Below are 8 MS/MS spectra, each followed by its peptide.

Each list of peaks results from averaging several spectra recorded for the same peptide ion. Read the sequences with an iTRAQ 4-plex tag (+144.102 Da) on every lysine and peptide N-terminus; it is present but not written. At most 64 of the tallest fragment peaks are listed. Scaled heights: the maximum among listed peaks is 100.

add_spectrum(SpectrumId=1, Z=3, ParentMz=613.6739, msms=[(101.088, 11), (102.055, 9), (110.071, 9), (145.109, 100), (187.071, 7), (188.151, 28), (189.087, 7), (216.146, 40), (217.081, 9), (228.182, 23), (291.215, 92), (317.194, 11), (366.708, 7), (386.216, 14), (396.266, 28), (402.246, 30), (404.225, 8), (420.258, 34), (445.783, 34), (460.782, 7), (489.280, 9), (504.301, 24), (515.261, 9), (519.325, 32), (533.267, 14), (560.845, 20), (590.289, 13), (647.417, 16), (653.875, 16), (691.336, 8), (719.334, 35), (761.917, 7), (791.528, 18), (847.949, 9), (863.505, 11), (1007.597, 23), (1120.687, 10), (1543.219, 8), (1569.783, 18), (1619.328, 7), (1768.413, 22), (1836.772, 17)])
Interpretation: ATSEGEISEKVEK
Confidence: 0.99
Other possibilities: none
Source protein: Calvin cycle protein CP12-1, chloroplastic (CP12-1, O22914) | Species: Arabidopsis thaliana
Assignments:
102.055 immonium E
145.109 tag ion
187.071 int EG
188.151 a1
189.087 int TS
216.146 b1
217.081 int SE
291.215 y1
317.194 b2
386.216 b3-H2O
396.266 y4 2+
402.246 y2-H2O
404.225 b3
420.258 y2
460.782 y5 2+
489.280 int SEK
504.301 y6 2+
515.261 b4-H2O
519.325 y3
533.267 b4
560.845 y7 2+
590.289 b5
653.875 y9 2+
691.336 a6
719.334 b6
761.917 y11 2+
791.528 y4
1007.597 y6
1120.687 y7

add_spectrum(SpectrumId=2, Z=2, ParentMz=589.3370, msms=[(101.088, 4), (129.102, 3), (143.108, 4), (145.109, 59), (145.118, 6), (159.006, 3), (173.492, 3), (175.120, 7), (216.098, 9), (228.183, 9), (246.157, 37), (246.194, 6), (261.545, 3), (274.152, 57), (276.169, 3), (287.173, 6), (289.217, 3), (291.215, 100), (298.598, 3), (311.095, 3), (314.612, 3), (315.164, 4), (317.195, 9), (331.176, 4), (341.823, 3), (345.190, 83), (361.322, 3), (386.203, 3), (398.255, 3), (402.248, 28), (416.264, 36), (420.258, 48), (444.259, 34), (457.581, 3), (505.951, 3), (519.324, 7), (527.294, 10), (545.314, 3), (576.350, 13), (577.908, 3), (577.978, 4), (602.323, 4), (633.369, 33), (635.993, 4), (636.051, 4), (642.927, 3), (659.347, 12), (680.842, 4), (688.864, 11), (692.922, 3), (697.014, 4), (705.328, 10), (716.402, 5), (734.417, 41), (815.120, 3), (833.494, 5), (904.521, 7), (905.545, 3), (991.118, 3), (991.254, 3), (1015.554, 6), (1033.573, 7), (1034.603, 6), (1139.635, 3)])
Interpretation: EAVTGGVEK
Confidence: 0.99
Other possibilities: none
Source protein: Histone H2B.3 (At2g28720, Q9SI96) | Species: Arabidopsis thaliana
Assignments:
145.109 tag ion
216.098 int TGG
246.157 a1
274.152 b1
291.215 y1
315.164 int VTGG
345.190 b2
402.248 y2-H2O
416.264 a3
420.258 y2
444.259 b3
519.324 y3
527.294 b4-H2O
545.314 b4
576.350 y4
602.323 b5
633.369 y5
659.347 b6
716.402 y6-H2O
734.417 y6
833.494 y7
904.521 y8

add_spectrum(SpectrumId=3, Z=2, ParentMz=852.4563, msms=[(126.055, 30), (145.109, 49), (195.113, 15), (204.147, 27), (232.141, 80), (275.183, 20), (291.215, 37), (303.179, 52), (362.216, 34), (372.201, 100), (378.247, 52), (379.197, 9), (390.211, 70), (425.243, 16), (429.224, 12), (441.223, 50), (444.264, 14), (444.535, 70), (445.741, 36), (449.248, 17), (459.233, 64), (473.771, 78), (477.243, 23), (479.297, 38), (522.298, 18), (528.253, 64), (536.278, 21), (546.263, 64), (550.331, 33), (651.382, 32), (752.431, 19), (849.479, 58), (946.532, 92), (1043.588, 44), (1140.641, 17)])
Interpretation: SASSSPPPPTTATSK
Confidence: 0.99
Other possibilities: none
Source protein: Magnesium-protoporphyrin IX monomethyl ester [oxidative] cyclase, chloroplastic (CRD1, Q9M591) | Species: Arabidopsis thaliana
Assignments:
145.109 tag ion
195.113 int PP
204.147 a1
232.141 b1
275.183 a2
291.215 y1
303.179 b2
362.216 a3
372.201 b3-H2O
378.247 y2
379.197 int SPPP
390.211 b3
425.243 y7 2+
449.248 a4
459.233 b4-H2O
473.771 y8 2+
477.243 b4
479.297 y3
522.298 y9 2+
546.263 b5-H2O
550.331 y4
651.382 y5
752.431 y6
849.479 y7
946.532 y8
1043.588 y9
1140.641 y10

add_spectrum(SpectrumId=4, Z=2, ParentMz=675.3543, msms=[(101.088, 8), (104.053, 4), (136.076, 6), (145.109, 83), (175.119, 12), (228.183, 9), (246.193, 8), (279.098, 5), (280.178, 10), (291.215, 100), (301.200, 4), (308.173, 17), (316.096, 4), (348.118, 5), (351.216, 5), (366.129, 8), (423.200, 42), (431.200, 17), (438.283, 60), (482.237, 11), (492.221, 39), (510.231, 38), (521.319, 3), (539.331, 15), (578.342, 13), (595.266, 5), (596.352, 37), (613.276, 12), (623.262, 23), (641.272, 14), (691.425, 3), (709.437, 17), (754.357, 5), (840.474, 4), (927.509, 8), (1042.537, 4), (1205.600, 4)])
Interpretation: YDSMLGTFK
Confidence: 0.99
Other possibilities: none
Source protein: Glyceraldehyde-3-phosphate dehydrogenase GAPB, chloroplastic (GAPB, P25857) | Species: Arabidopsis thaliana
Assignments:
104.053 immonium M
136.076 immonium Y
145.109 tag ion
280.178 a1
291.215 y1
308.173 b1
423.200 b2
438.283 y2
482.237 a3
492.221 b3-H2O
510.231 b3
521.319 y3-H2O
539.331 y3
578.342 y4-H2O
596.352 y4
613.276 a4
623.262 b4-H2O
641.272 b4
691.425 y5-H2O
709.437 y5
754.357 b5
840.474 y6
927.509 y7
1042.537 y8

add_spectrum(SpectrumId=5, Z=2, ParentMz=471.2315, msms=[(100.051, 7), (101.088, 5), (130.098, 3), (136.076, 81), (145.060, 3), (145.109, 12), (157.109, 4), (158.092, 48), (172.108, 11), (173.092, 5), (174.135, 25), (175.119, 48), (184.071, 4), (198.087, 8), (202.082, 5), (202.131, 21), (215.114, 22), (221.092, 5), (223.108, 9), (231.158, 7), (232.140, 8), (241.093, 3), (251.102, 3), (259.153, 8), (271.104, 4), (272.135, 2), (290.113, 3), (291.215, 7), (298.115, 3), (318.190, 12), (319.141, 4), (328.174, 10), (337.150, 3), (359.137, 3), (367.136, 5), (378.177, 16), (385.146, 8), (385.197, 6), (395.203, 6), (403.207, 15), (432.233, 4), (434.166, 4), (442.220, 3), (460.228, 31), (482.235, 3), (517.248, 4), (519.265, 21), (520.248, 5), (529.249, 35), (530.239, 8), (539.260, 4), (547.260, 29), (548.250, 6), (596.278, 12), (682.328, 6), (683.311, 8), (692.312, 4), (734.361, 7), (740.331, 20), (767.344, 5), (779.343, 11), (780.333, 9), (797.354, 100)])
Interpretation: GGSGGSYGR
Confidence: 0.99
Other possibilities: none
Assignments:
136.076 immonium Y
145.060 int GS
145.109 tag ion
157.109 y1-H2O
158.092 y1-NH3
174.135 a1
175.119 y1
184.071 int GSG-H2O
202.082 int GSG
202.131 b1
215.114 y2-NH3
221.092 int YG
223.108 int SY-CO
231.158 a2
232.140 y2
251.102 int SY
259.153 b2
318.190 a3
328.174 b3-H2O
378.177 y3-NH3
385.197 b4-H2O
395.203 y3
403.207 b4
432.233 a5
442.220 b5-H2O
460.228 b5
482.235 y4
519.265 a6
529.249 b6-H2O
539.260 y5
547.260 b6
596.278 y6
683.311 y7
692.312 b7-H2O
740.331 y8
767.344 b8

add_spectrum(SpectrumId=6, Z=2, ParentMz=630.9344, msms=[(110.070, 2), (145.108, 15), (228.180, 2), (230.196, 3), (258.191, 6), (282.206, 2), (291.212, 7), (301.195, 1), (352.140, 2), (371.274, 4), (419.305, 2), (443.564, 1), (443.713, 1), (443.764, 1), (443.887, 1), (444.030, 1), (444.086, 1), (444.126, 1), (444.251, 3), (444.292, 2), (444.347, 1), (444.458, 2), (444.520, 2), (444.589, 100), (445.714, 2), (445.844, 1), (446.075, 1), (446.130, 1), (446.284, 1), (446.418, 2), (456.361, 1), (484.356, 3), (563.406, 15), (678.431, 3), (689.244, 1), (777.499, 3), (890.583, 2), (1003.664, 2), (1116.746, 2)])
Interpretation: LLLVDKK
Confidence: 0.99
Other possibilities: none
Assignments:
145.108 tag ion
230.196 a1
258.191 b1
291.212 y1
371.274 b2
456.361 a3
484.356 b3
563.406 y2
678.431 y3
777.499 y4
890.583 y5
1003.664 y6

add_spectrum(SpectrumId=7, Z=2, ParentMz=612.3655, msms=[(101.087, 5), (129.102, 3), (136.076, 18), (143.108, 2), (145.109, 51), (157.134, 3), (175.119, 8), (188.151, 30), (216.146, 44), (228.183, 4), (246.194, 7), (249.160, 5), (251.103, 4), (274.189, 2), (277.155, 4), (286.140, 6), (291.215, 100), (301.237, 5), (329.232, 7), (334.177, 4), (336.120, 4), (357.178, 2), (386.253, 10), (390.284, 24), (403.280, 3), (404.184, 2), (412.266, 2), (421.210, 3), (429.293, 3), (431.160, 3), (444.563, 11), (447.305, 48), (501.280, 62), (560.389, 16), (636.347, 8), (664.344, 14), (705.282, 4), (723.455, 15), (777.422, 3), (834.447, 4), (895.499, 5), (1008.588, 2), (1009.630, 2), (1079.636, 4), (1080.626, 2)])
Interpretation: ALGDYLGVK
Confidence: 0.99
Other possibilities: none
Assignments:
136.076 immonium Y
145.109 tag ion
188.151 a1
216.146 b1
249.160 int YL-CO
274.189 y1-NH3
277.155 int YL
286.140 int LGD
291.215 y1
301.237 a2
329.232 b2
334.177 int YLG
336.120 int GDY
386.253 b3
390.284 y2
429.293 y3-H2O
447.305 y3
501.280 b4
560.389 y4
636.347 a5
664.344 b5
723.455 y5
777.422 b6
834.447 b7
895.499 y7
1008.588 y8

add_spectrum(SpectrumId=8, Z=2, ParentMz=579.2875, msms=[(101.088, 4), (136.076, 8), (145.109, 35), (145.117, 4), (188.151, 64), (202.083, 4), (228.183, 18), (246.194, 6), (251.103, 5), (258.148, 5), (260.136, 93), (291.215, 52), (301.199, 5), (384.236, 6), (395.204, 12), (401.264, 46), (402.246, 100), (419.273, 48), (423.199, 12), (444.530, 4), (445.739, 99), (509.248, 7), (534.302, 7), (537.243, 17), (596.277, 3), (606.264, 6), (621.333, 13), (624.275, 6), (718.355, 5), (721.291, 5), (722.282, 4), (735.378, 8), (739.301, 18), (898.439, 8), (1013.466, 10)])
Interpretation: DYNSDQK
Confidence: 0.99
Other possibilities: none
Source protein: Mitochondrial outer membrane protein porin 2 (VDAC2, Q9FJX3) | Species: Arabidopsis thaliana
Assignments:
136.076 immonium Y
145.109 tag ion
202.083 int NS
260.136 b1
291.215 y1
395.204 a2
401.264 y2-H2O
402.246 y2-NH3
419.273 y2
423.199 b2
509.248 a3
534.302 y3
537.243 b3
596.277 a4
606.264 b4-H2O
621.333 y4
624.275 b4
718.355 y5-NH3
721.291 b5-H2O
722.282 b5-NH3
735.378 y5
739.301 b5
898.439 y6

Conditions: Material from Arabidopsis thaliana was analysed. Precursor fragmentation: HCD.